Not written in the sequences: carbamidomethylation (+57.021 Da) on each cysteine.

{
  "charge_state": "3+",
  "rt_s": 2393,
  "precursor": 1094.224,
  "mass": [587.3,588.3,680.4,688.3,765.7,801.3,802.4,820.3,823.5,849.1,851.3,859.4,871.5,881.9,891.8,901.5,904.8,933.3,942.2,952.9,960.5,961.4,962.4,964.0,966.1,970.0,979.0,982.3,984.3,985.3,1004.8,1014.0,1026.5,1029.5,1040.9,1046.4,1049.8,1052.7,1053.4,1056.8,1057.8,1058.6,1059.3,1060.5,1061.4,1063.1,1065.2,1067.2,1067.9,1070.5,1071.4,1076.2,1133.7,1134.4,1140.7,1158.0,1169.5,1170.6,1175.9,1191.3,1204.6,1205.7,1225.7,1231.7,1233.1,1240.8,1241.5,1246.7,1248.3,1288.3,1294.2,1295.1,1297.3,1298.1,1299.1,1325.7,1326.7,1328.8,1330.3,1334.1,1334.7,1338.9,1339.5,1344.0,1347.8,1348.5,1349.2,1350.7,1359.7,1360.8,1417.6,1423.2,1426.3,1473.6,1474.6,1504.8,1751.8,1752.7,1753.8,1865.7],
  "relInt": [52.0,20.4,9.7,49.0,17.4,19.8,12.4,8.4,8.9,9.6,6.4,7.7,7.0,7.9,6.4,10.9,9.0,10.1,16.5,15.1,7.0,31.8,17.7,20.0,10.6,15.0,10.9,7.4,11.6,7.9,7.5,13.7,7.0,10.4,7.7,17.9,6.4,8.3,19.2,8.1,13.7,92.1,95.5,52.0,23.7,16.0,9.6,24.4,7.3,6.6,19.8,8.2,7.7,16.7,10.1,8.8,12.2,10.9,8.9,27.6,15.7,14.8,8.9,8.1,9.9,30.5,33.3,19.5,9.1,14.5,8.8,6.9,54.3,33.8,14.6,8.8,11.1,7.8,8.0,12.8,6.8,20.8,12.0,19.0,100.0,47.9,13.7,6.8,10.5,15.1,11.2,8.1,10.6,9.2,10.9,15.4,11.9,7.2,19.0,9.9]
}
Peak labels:
y(5): 587.3
y(6) +T: 688.3
y(7) +L: 801.3
y(9) +EV: 1029.5
y(13): 1473.6
y(15) +DY: 1751.8
y(19)++: 1053.4
y(29)+++: 1056.8
b(8): 820.3
b(10) +IL: 1046.4
b(12) +EA: 1246.7
b(13) +L: 1359.7
b(13)++: 680.4
b(15)++ +GI: 765.7
b(17)++ +DY: 904.8
b(22)++: 1191.3
b(23)++ +V: 1240.8
b(24)++ +L: 1297.3
b(25)++ +T: 1347.8
b(24)-H2O++: 1288.3
b(25)-H2O++: 1338.9
y(16)++ or b(9): 933.3
y(17)++ or b(18)++: 961.4
y(5) M+1: 588.3
y(15) M+1: 1752.7
Proposed peptide: IGHIAEAQILEALGIDYIDESEVLTPADER
Posterior probability: 0.99
Modifications: none | Elemental formula: C144H230N36O51 | Calculated monoisotopic mass: 3279.6511 Da | Share of listed intensity explained: 34% | Bonds covered: 13 of 29 | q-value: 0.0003 | Protein's organism: Eubacterium limosum | Order not fixed by the main ion series: G2-Q8, G14-I15, D16-Y17, I18-S21, P26-R30

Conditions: Sampled organism(s): Eubacterium limosum. Experimental condition: strain: ATCC 8486; genome: CP019962.1; material: cells; treatment: gamma-butyrobetaine as growth substrate; dose: 50 mM; medium: defined anaerobic low salt medium. The proteins underwent trypsin digestion. Analysis was carried out on Orbitrap Fusion. Fragment m/z values are accurate only to about 0.5.